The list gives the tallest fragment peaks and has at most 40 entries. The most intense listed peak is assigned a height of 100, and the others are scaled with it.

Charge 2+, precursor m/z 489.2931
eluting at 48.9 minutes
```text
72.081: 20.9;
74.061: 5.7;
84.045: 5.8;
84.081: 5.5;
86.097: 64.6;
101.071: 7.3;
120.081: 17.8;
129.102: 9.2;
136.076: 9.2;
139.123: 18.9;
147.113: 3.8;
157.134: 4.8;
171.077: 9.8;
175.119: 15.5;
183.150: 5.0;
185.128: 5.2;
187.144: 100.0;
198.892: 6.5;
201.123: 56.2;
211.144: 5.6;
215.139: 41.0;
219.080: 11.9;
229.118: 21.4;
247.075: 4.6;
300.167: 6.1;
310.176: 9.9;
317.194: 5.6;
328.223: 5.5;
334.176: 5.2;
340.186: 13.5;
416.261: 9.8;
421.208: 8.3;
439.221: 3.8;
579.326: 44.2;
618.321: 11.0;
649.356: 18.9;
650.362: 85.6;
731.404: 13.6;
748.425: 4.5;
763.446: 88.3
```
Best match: TLLAYVAAR
Confidence in the match: secure, 99%
Molecular formula: C45H76N12O12 | Calculated mass: 976.5706 Da | Share of listed intensity explained: 65% | From protein: MICOS complex subunit MIC60 (A0A3Q0KGG3) | Residues: 729-737 | Species: Schistosoma mansoni
Assigned peaks:
175.12,y1
317.19,y3
416.26,y4
579.33,y5
650.36,y6
763.45,y7
215.14,b2
328.22,b3
300.17,y3-NH3
74.06,a1
187.14,a2
157.13,internal LA-CO
185.13,internal LA
334.18,internal AYV
72.08,V immonium
86.10,L/I immonium
136.08,Y immonium

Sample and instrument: The sample analysed here came from Schistosoma mansoni. The sample: material: esophageal fragment; time: adult, 45 days after mouse infection. Digestion of the proteins employed trypsin.